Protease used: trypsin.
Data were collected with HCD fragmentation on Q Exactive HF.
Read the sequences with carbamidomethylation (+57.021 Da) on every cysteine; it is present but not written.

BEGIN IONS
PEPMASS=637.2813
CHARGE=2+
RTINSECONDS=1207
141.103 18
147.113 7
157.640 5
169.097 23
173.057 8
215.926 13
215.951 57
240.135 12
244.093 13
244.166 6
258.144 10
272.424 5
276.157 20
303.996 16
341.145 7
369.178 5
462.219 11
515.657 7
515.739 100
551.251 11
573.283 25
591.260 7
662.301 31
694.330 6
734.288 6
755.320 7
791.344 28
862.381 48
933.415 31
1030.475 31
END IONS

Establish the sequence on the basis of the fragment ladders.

The neutral mass of the precursor (m/z 637.2813, 2+) is 1272.548 Da.

y ions: C-terminus first, starting mass water plus a proton (19.018):
y1 147.113: +128.095 = K
y2 276.157: +129.044 = E
y ion 462.219: +186.062 = maybe W, or A + D, or E + G; order not shown
y ion 591.260: +129.041 = E
y ion 662.301: +71.041 = A
y ion 791.344: +129.043 = E
y ion 862.381: +71.037 = A
y ion 933.415: +71.034 = A
y ion 1030.475: +97.060 = P
Subtract the last y ion from the whole peptide (MH+): 243.08 = maybe D + Q, or E + N; order not shown

Series: b; read from: N-terminus; start: a proton (1.007):
b2 173.057: +172.050 = maybe D + G; order not shown
b3 244.093: +71.036 = A
b4 341.145: +97.052 = P

The steps fix (172.050 Da)APAAEAE(186.062 Da)EK, where a mass stands for residues that they leave open.

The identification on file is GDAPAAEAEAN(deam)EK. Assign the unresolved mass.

GD weighs 172.048, for the gap of 172.050.
AN(deam) weighs 186.064, for the gap of 186.062.
Calculated mass 1272.547 Da; observed 1272.548 Da.

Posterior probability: 0.99
Assigned peaks: 147.11 is y1 | 276.16 is y2 | 462.22 is y4 | 591.26 is y5 | 662.30 is y6 | 791.34 is y7 | 862.38 is y8 | 933.42 is y9 | 1030.48 is y10 | 515.74 is y10++ | 551.25 is y11++ | 173.06 is b2 | 244.09 is b3 | 341.15 is b4 | 258.14 is y2-H2O | 141.10 is int(AP-CO) | 169.10 is int(AP) | 240.14 is int(APA) | 369.18 is int(PAAE)